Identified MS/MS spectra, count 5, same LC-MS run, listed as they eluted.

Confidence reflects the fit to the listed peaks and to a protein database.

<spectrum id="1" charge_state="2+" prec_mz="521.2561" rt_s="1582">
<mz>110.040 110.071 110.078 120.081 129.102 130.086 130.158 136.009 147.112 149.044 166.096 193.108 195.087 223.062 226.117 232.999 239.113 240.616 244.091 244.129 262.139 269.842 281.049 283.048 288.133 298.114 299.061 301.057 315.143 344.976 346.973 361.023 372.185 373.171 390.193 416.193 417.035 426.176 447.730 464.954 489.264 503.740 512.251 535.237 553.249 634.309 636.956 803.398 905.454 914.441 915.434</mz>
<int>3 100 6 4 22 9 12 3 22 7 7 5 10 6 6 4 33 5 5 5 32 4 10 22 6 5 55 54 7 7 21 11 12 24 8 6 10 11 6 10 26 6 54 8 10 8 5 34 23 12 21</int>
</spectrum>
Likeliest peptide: HTWQVQDK
Chance of being right: 99%
PTMs: none
Precursor mass error: -6.0 ppm
Protein's organism: Homo sapiens
Measured neutral mass: 1040.498 Da
Order not shown by the fragments: H1-T2, W3-Q4
Matched peaks: immonium H (110.071), precursor-H2O++ (512.251), y_6 (803.398), b_2 (239.113), y_2 (262.139), y_4 (489.264), y_3-NH3 (373.171), y_1 (147.112), y_1-H2O (129.102), y_3-H2O (372.185), b_4 (553.249), y_1-NH3 (130.086), b_4-H2O (535.237), b_5-H2O (634.309), y_3 (390.193), int. WQ (315.143), int. TW (288.133), int. TWQ (416.193), int. QD (244.091), y_2-H2O (244.129)

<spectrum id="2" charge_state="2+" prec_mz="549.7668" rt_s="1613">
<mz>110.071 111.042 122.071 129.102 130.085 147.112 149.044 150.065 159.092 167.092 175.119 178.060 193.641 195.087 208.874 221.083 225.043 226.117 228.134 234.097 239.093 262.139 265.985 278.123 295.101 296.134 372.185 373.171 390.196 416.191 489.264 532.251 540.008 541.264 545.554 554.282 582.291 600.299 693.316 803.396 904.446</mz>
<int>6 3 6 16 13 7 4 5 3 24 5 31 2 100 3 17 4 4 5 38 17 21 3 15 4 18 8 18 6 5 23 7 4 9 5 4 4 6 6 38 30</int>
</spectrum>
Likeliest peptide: GHTWQVQDK
Chance of being right: 99%
PTMs: none
Precursor mass error: -5.8 ppm
Protein's organism: Homo sapiens
Measured neutral mass: 1097.519 Da
Order not shown by the fragments: G1-H2, W4-Q5
Matched peaks: b_2 (195.087), y_6 (803.396), y_7 (904.446), a_2 (167.092), y_4 (489.264), y_2 (262.139), b_3 (296.134), y_3-NH3 (373.171), y_1-H2O (129.102), b_3-H2O (278.123), y_1-NH3 (130.085), y_3-H2O (372.185), y_1 (147.112), y_3 (390.196), immonium H (110.071), y_5-NH3 (600.299), int. QV (228.134), int. TWQ (416.191), immonium W (159.092)

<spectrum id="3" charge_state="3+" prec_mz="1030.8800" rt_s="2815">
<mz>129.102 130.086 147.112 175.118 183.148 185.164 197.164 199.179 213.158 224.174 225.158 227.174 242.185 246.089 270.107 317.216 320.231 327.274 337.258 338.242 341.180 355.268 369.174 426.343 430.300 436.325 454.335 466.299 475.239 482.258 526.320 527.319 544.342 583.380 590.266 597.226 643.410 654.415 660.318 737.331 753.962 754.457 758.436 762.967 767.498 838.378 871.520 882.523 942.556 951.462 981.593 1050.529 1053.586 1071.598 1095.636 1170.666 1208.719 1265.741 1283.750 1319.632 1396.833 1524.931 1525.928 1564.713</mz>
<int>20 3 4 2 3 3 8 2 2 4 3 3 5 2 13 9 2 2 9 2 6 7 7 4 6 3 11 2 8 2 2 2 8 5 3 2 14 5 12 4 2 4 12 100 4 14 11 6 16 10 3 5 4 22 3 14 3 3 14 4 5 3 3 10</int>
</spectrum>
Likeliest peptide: [Acetyl]-PC[Carbamidomethyl]SDC[Carbamidomethyl]YLDSAKARKLLVEALDVNIGIK
Chance of being right: 90%
PTMs: acetylation on the N-terminus, carbamidomethylation on C2 and carbamidomethylation on C5
Precursor mass error: +9.5 ppm
Protein's organism: Homo sapiens
Measured neutral mass: 3089.618 Da
Order not shown by the fragments: P1-R13, G25-I26
Matched peaks: y_14++ (762.967), y_10 (1071.598), y_1-H2O (129.102), y_9 (942.556), y_11 (1170.666), y_6 (643.410), y_12 (1283.750), y_7 (758.436), y_8 (871.520), int. KLLV (454.335), y_3 (317.216), y_5 (544.342), int. KLL (355.268), y_4 (430.300), y_2-H2O (242.185), y_13 (1396.833), y_1 (147.112), y_14-NH3++ (754.457), y_10-H2O (1053.586), int. LL (227.174), y_14 iso1 (1525.928), y_12-H2O (1265.741), y_1-NH3 (130.086), int. LV-CO (185.164), y_14 (1524.931), int. LV (213.158), y_14-H2O++ (753.962), y_5-NH3 (527.319), int. LL-CO (199.179)

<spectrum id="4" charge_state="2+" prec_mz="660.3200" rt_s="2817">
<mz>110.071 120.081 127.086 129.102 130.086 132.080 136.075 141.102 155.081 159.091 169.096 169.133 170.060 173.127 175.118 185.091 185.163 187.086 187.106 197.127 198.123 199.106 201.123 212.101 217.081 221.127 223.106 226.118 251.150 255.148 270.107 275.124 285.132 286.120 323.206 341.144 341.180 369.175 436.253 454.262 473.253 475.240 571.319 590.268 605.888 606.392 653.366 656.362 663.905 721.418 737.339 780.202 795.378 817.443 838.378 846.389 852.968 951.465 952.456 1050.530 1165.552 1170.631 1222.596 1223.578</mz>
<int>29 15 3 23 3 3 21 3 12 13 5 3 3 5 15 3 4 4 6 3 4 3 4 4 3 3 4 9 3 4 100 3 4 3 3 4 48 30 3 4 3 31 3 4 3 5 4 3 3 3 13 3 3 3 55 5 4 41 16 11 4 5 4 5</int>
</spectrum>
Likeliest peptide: PGDVITFDNWR
Chance of being right: 99%
PTMs: none
Precursor mass error: -3.9 ppm
Protein's organism: Homo sapiens
Measured neutral mass: 1318.625 Da
Order not shown by the fragments: N9-W10
Matched peaks: b_3 (270.107), y_6 (838.378), a_4 (341.180), y_7 (951.465), y_3 (475.240), b_4 (369.175), y_1 (175.118), immonium F (120.081), y_5 (737.339), immonium W (159.091), b_2 (155.081), y_8 (1050.530), y_9 (1165.552), y_4 (590.268), y_10 (1222.596), a_2 (127.086)

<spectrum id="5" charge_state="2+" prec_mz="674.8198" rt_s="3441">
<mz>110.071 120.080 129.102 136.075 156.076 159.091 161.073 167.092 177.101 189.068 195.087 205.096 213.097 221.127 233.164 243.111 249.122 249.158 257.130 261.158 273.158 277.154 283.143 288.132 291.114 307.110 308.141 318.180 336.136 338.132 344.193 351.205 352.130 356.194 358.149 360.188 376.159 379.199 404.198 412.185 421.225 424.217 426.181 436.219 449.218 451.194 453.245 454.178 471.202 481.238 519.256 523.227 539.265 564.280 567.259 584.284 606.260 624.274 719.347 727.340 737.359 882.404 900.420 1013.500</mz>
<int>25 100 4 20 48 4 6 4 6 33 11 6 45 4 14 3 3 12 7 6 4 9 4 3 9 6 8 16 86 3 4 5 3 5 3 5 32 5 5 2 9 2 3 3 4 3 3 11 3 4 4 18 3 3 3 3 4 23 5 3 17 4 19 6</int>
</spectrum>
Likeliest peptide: MGFLYLTFYGH
Chance of being right: 99%
PTMs: none
Precursor mass error: -5.3 ppm
Protein's organism: Homo sapiens
Measured neutral mass: 1347.625 Da
Order not shown by the fragments: M1-G2
Matched peaks: immonium F (120.080), b_3 (336.136), y_1 (156.076), y_2 (213.097), b_2 (189.068), y_3 (376.159), immonium H (110.071), y_5 (624.274), immonium Y (136.075), y_7 (900.420), y_4 (523.227), y_6 (737.359), int. GFL (318.180), int. FL-CO (233.164), int. LY-CO (249.158), y_2-H2O (195.087), a_4 (421.225), int. LY (277.154), a_3 (308.141), int. GF-CO (177.101), int. GF (205.096), int. FL (261.158), a_2 (161.073), y_8 (1013.500), y_6-H2O (719.347), int. TF-CO (221.127), y_7-H2O (882.404), int. GFLY (481.238), y_5-H2O (606.260), b_4 (449.218), y_3-H2O (358.149), int. TF (249.122), int. TFY (412.185), int. FLY (424.217)

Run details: Sample origin: Homo sapiens. Ion dissociation was performed by HCD.